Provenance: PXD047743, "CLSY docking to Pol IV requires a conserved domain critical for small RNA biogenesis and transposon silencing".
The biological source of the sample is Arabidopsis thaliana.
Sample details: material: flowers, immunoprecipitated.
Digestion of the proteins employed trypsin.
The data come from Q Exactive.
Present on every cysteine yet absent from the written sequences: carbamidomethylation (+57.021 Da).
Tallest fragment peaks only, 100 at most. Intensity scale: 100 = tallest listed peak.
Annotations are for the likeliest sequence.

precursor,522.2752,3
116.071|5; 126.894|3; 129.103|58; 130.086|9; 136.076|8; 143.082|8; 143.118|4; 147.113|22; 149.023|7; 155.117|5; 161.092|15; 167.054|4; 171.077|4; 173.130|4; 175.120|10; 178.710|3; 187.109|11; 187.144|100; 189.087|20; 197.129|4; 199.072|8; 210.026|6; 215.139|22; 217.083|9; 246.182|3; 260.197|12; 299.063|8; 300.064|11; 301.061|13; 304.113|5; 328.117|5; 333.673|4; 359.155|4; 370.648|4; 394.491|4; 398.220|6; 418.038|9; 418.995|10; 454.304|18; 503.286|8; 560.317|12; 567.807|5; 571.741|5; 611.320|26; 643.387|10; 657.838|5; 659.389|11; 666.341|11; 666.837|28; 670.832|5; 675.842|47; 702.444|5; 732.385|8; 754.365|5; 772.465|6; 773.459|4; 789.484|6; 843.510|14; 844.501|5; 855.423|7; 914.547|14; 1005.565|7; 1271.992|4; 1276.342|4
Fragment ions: 147.113 is y(1) | 260.197 is y(2) | 702.444 is y(6) | 789.484 is y(7) | 1005.565 is y(9) | 503.286 is y(9)^2+ | 567.807 is y(10)^2+ | 611.320 is y(11)^2+ | 675.842 is y(12)^2+ | 732.385 is y(13)^2+ | 215.139 is b(2) | 129.103 is y(1)-18 | 130.086 is y(1)-17 | 772.465 is y(7)-17 | 666.837 is y(12)-18^2+ | 197.129 is b(2)-18 | 187.144 is a(2) | 189.087 is int(ES-28) | 199.072 is int(ES-18) | 217.083 is int(ES) | 304.113 is int(SES)
Peptide matches: {"TLESESESKGKELK": "firm, 99%"}
Mods: none; Chemical formula: C65H113N17O27; Calculated mass: 1563.7992 Da; Precursor mass error: +2.9 ppm; Matched intensity: 57%; Backbone bonds with an ion: 9 of 13; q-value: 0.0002; Neutral mass: 1563.804 Da; Order not shown by the fragments: S6-E7, K9-E12